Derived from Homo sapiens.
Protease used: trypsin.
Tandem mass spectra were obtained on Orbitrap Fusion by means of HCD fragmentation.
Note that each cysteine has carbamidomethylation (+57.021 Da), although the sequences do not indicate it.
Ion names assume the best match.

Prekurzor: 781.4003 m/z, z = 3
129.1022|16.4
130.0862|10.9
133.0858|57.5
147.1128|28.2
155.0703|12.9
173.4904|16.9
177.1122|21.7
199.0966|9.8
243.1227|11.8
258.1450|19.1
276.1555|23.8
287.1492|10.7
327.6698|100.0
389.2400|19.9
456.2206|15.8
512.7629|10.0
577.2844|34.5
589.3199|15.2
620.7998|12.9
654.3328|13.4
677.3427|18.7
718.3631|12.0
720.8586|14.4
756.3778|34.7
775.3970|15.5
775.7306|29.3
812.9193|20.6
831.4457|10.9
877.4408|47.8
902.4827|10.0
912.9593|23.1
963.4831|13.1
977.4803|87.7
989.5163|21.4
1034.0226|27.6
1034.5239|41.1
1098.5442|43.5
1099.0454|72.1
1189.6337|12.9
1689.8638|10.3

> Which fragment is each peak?
y1 +K 147.11
y2 +E 276.16
y3 +L 389.24
y5 +AE 589.32
y6 +E 718.36
y7 +I 831.45
y8 +A 902.48
y9 +S 989.52
y11 +SL 1189.63
b5 654.33
b5++ 327.67
b7++ +QE 456.22
b8++ +L 512.76
b9++ +E 577.28
b10++ +S 620.80
b11++ +L 677.34
b12++ +S 720.86
b13++ +A 756.38
b14++ +I 812.92
b15++ +E 877.44
b16++ +A 912.96
b17++ +E 977.48
b18++ +L 1034.02
b19++ +E 1098.54
y1-H2O 129.10
y1-NH3 130.09
y2-H2O 258.15
parent-H2O+++ 775.40
parent-NH3+++ 775.73
b18++ isotope 1034.52
b19++ isotope 1099.05

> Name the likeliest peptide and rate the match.
RRPEDQELESLSAIEAELEK [99%]